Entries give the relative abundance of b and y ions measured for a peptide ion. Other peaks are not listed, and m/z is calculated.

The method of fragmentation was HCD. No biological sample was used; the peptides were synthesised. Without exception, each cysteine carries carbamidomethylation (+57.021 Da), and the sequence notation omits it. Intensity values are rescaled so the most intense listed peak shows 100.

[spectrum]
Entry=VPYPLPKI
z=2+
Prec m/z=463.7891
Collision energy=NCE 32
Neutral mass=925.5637
132.102 6% "y1"
197.128 23% "b2"
260.197 9% "y2"
284.197 8% "y5(2+)"
357.250 100% "y3"
360.192 5% "b3"
365.729 3% "y6(2+)"
414.255 15% "y7(2+)"
457.245 3% "b4"
470.334 7% "y4"
567.386 78% "y5"
570.329 7% "b5"
667.381 1% "b6"
730.450 23% "y6"
795.476 2% "b7"
827.503 15% "y7"

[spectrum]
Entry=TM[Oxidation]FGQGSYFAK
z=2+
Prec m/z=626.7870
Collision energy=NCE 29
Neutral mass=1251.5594
147.113 7% "y1"
218.150 8% "y2"
249.090 41% "b2"
365.218 10% "y3"
396.159 8% "b3"
453.180 1% "b4"
502.745 2% "y9(2+)"
528.282 6% "y4"
576.263 6% "y10(2+)"
581.239 2% "b5"
615.314 3% "y5"
638.260 1% "b6"
672.335 23% "y6"
800.394 8% "y7"
857.415 45% "y8"
888.356 1% "b8"
1004.484 100% "y9"
1151.519 2% "y10"

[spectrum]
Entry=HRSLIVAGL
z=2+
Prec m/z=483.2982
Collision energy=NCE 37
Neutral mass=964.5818
132.102 47% "y1"
189.123 53% "y2"
247.645 19% "b4(2+)"
260.160 6% "y3"
294.167 7% "b2"
304.187 31% "b5(2+)"
353.722 12% "b6(2+)"
381.199 5% "b3"
389.240 6% "b7(2+)"
494.283 45% "b4"
607.367 100% "b5"
706.436 43% "b6"
777.473 13% "b7"
834.494 15% "b8"